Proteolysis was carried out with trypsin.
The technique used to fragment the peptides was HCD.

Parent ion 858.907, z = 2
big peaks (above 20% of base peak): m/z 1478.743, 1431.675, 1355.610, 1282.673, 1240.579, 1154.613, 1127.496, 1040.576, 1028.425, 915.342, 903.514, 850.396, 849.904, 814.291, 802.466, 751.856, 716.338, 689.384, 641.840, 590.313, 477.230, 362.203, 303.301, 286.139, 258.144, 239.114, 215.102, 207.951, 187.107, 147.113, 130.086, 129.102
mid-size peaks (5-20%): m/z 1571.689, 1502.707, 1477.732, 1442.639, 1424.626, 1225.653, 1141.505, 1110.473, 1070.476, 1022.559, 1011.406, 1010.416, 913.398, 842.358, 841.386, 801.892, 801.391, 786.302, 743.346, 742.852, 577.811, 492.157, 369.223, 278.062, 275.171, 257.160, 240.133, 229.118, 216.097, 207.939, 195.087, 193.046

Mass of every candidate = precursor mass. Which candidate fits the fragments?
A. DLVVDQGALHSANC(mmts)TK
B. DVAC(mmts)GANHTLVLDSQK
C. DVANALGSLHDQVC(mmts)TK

Candidate B.

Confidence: 99%
What each peak is: 147.113 -> y1; 275.171 -> y2; 362.203 -> y3; 477.230 -> y4; 590.313 -> y5; 689.384 -> y6; 802.466 -> y7; 903.514 -> y8; 1040.576 -> y9; 1154.613 -> y10; 577.811 -> y10++; 1225.653 -> y11; 1282.673 -> y12; 641.840 -> y12++; 1431.675 -> y13; 716.338 -> y13++; 1502.707 -> y14; 751.856 -> y14++; 801.391 -> y15++; 215.102 -> b2; 286.139 -> b3; 492.157 -> b5; 814.291 -> b8; 915.342 -> b9; 1028.425 -> b10; 1127.496 -> b11; 1240.579 -> b12; 1355.610 -> b13; 1442.639 -> b14; 129.102 -> y1-H2O; 130.086 -> y1-NH3; 257.160 -> y2-H2O; 1022.559 -> y9-H2O; 742.852 -> y14-H2O++; 743.346 -> y14-NH3++; 1010.416 -> b10-H2O; 1011.406 -> b10-NH3; 1110.473 -> b11-NH3; 1424.626 -> b14-H2O; 187.107 -> a2; 258.144 -> a3; 786.302 -> a8; 849.904 -> p-H2O++; 850.396 -> p-NH3++; 216.097 -> SQ internal; 229.118 -> LD internal; 239.114 -> HT internal; 278.062 -> AC(mmts)G internal; 801.892 -> y15++ isotope